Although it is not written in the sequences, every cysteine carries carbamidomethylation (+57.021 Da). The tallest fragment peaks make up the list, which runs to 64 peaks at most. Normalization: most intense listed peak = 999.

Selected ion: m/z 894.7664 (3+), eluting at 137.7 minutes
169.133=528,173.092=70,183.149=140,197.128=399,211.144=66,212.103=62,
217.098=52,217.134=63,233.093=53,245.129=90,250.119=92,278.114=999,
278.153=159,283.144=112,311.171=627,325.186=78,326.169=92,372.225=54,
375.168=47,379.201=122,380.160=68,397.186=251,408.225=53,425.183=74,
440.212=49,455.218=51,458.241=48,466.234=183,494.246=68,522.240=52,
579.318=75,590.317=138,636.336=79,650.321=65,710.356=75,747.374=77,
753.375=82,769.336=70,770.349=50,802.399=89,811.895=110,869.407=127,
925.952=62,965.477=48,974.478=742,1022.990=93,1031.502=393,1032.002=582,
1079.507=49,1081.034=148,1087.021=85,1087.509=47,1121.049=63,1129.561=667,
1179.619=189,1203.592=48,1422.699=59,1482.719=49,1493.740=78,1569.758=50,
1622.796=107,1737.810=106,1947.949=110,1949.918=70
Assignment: GGYFPVNPIDEAQDLRAEMLSTMK
Reliability: 99%
Chemical formula: C117H184N30O38S2
Calculated monoisotopic mass: 2681.2829 Da
Share of listed intensity explained: 88%
Backbone bonds with an ion: 16 of 23
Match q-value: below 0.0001
Organism: Ruegeria pomeroyi
Stretches of unproven order: G1-Y3, Q13-D14, L15-E18, M23-K24
Matched peaks:
278.114  b3
974.478  y17++
1129.561  y20++
311.171  int PVN
1032.002  y18++ isotope
169.133  int PV-CO
197.128  int PV
1031.502  y18++
397.186  a4
1179.619  y10
466.234  y4
278.153  y2
1081.034  y19++
183.149  int PI-CO
590.317  y10++
869.407  y15++
379.201  y3
811.895  y14++
1947.949  y17
1622.796  y14
1737.810  y15
1022.990  y18-NH3++
326.169  int PID
250.119  a3
245.129  int FP
802.399  y21+++
636.336  int PVNPID
325.186  int NPI
1493.740  y13
747.374  y13++
579.318  y5
710.356  y6
425.183  b4
211.144  int PI
217.134  int FP-CO
1121.049  y20-NH3++
925.952  y16++
212.103  int NP
1422.699  y12
233.093  int TM
408.225  int PVNP
522.240  b5
440.212  int NPID
965.477  y17-H2O++
458.241  int FPVN

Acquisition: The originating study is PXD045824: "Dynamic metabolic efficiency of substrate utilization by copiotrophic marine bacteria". Species listed for the study: Alteromonas macleodii and Ruegeria pomeroyi DSS-3. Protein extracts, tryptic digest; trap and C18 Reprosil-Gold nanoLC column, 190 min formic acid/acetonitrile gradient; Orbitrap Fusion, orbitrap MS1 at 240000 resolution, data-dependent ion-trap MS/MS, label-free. Recorded for this sample: strain: DSS-3; material: cells; medium: glucose + acetate. Proteins were cut into peptides with trypsin. The spectra were recorded on Orbitrap Fusion.